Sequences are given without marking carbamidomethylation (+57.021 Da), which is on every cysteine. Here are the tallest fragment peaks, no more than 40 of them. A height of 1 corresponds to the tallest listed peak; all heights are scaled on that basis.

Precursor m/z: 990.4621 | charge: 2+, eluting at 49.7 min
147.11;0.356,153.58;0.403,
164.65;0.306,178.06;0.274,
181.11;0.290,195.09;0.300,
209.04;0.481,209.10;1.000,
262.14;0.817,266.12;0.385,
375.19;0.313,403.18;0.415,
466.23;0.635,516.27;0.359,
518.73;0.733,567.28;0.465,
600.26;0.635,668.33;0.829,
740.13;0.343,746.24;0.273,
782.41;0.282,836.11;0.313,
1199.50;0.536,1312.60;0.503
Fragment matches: 147.11 (y1) | 181.11 (a2) | 195.09 (GH internal) | 209.10 (b2) | 262.14 (y2) | 266.12 (b3) | 375.19 (a4) | 403.18 (b4) | 466.23 (y4) | 516.27 (b5) | 518.73 (b9²⁺) | 567.28 (y5) | 600.26 (b10²⁺) | 668.33 (y6) | 1199.50 (b10) | 1312.60 (b11)
Peptide candidates:
- HAGHIQDYNYITTGFDK (confidence 99%)
Modified residues: none
Molecular formula: C89H126N24O28
Calculated monoisotopic mass: 1978.9173 Da
Bond coverage: 11 of 16

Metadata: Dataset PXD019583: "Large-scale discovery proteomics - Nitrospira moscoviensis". Material from Nitrospira moscoviensis was analysed. Recorded for this sample: run type: fraction series; strain: M-1; genome: NZ_CP011801.1; material: cells; medium: NOB mineral salts medium with nitrite; setting: membrane bioreactor, steady state; extract: soluble protein fraction, high pH reversed-phase fractionated; fraction: high pH fraction 8. For digestion, trypsin was used. MS instrument: Q Exactive.